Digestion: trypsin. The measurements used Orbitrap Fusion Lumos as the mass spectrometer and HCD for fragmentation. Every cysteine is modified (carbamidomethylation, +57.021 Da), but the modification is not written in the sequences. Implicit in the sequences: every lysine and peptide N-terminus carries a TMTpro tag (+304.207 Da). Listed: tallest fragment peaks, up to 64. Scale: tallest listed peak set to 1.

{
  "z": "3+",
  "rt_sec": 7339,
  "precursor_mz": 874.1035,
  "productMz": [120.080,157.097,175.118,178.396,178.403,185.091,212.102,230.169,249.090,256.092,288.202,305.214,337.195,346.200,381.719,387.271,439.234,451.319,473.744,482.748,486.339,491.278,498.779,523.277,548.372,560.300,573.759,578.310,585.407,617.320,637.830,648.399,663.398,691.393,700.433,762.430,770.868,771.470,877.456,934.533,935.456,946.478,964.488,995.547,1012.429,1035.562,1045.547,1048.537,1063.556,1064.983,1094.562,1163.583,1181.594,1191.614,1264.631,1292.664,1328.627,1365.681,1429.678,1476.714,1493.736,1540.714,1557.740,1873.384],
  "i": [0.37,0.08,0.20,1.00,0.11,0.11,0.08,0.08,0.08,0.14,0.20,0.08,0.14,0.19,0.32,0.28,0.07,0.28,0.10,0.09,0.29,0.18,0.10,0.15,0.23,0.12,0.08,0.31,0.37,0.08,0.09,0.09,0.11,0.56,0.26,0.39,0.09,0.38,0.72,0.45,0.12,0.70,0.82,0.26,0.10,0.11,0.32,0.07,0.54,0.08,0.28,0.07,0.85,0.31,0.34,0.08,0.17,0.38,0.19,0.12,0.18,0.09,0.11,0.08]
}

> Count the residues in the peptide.
21 amino acid residues.

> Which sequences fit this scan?
1) GESLADSVQTM[Oxidation]SCYADVVVLR [0.99]

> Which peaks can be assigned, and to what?
y1 (175.12), internal TM[Oxidation] (249.09), y2 (288.20), intact tag (305.21), y3 (387.27), y4 (486.34), b2 (491.28), b3-H2O (560.30), b3 (578.31), y5 (585.41), a4 (663.40), b4 (691.39), y6 (700.43), b5 (762.43), y7 (771.47), b6 (877.46), y8 (934.53), b7-H2O (946.48), b7 (964.49), a8 (1035.56), b8-H2O (1045.55), b8 (1063.56), y9 (1094.56), y10-H2O (1163.58), y10 (1181.59), b9 (1191.61), y11-CH4SO (1264.63), b10 (1292.66), y11 (1328.63), y12-CH4SO (1365.68), y12 (1429.68), y13-CH4SO (1493.74), y13-NH3 (1540.71), y13 (1557.74)

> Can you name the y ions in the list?
y1, y2, y3, y4, y5, y6, y7, y8, y9, y10, y11, y12 and y13.

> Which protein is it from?
Multifunctional protein CAD (CAD, P27708), residues 2004 to 2024.

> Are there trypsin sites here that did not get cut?
Missed cleavages: none.